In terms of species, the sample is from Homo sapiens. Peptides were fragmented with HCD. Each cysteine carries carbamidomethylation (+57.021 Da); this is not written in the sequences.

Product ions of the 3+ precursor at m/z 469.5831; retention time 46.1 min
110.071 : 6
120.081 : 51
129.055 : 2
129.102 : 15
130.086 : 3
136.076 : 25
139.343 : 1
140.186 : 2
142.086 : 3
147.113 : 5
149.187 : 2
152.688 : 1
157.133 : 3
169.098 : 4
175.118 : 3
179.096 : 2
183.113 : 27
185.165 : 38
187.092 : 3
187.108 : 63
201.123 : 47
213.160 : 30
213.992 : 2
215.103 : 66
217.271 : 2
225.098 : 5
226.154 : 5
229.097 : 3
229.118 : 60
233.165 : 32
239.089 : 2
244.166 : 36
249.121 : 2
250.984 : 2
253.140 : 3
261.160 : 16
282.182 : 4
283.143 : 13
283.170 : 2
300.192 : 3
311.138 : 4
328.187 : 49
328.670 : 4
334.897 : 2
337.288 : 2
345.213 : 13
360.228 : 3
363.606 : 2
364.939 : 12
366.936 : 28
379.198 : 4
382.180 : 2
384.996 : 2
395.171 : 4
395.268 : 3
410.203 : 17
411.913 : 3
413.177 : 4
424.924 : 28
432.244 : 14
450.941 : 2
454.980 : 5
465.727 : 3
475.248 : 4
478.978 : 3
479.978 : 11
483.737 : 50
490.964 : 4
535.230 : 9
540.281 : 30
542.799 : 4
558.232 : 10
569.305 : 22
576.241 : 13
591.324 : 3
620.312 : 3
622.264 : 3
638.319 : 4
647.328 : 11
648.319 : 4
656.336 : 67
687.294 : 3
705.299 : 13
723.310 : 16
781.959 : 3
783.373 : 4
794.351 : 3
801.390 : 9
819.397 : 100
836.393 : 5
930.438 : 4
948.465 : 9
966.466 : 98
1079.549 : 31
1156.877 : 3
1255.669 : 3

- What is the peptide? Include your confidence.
  IDVLFYSHSTPK (firm)

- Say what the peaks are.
  immonium H (110.071), immonium F (120.081), y1-18 (129.102), y1-17 (130.086), immonium Y (136.076), y1 (147.113), int(VL-28) (185.165), int(DV-28) (187.108), a2 (201.123), int(VL) (213.160), int(DV) (215.103), int(SH) (225.098), y2-18 (226.154), b2 (229.118), int(LF-28) (233.165), y2 (244.166), int(LF) (261.160), int(FY-28) (283.143), a3 (300.192), int(FY) (311.138), b3 (328.187), y6^2 (328.670), y3 (345.213), int(VLF) (360.228), y7^2 (410.203), int(SHST) (413.177), y4 (432.244), y8^2 (483.737), int(FYSH) (535.230), y9^2 (540.281), y5 (569.305), y6-18 (638.319), y11^2 (647.328), y6 (656.336), y7-18 (801.390), y7 (819.397), y8-18 (948.465), y8 (966.466), y9 (1079.549)

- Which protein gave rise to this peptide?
  Cytosolic arginine sensor for mTORC1 subunit 1 (CASTOR1, Q8WTX7), residues 202 to 213.